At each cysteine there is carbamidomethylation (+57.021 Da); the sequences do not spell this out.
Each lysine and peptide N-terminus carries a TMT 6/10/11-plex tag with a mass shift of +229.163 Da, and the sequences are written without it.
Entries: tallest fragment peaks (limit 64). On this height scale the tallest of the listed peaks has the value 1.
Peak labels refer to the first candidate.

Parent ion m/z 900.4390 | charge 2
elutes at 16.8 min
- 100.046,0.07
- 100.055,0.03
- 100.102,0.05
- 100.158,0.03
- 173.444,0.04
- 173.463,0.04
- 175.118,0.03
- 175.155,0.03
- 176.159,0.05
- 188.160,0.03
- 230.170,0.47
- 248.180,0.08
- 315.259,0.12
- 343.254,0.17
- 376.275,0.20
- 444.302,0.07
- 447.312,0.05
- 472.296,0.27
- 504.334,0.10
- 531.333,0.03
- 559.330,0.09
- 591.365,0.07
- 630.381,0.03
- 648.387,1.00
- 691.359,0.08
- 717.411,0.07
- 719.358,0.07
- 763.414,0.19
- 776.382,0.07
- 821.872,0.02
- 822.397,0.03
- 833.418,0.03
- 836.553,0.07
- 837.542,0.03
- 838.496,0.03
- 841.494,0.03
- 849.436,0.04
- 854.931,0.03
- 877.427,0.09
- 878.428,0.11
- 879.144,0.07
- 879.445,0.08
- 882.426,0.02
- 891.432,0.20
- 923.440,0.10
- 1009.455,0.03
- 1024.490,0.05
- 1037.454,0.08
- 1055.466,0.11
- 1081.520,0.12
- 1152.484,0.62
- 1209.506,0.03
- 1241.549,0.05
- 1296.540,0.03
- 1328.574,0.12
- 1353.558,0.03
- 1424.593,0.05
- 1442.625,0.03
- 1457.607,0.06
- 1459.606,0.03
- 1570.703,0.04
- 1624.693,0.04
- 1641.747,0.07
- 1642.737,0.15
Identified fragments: 230.17 whole tag | 315.26 a1 | 343.25 b1 | 376.28 y1 | 444.30 a2 | 447.31 y2 | 472.30 b2 | 504.33 y3 | 531.33 a3 | 559.33 b3 | 591.37 y4 | 630.38 y5-H2O | 648.39 y5 | 691.36 a4 | 719.36 b4 | 763.41 y6 | 776.38 b5 | 849.44 a6 | 877.43 b6 | 891.43 parent-H2O(2+) | 923.44 y7 | 1024.49 y8 | 1037.45 b7 | 1081.52 y9 | 1152.48 b8 | 1209.51 b9 | 1241.55 y10 | 1296.54 b10 | 1328.57 y11 | 1353.56 b11 | 1424.59 b12 | 1457.61 y12
Best candidate: LESCGTCN(+0.98)GSGAK [99%]
Modified residues: deamidation on N8 | Precursor mass error: +2.2 ppm | Intensity explained: 75% | Backbone bonds with an ion: 12 of 12 | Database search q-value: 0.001 | Residues whose order the peaks leave open: none

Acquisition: Source species: Arabidopsis thaliana. Quantitative proteomics of Arabidopsis thaliana seedlings comparing the gr1 mutant with wild type. Samples were TMT 6-plex labelled, pooled and fractionated by high pH reverse-phase HPLC, so each run is one fraction of the mixed sample. Experimental condition: material: seedling. The sample was digested using trypsin. Fragmentation: HCD; instrument: Q Exactive.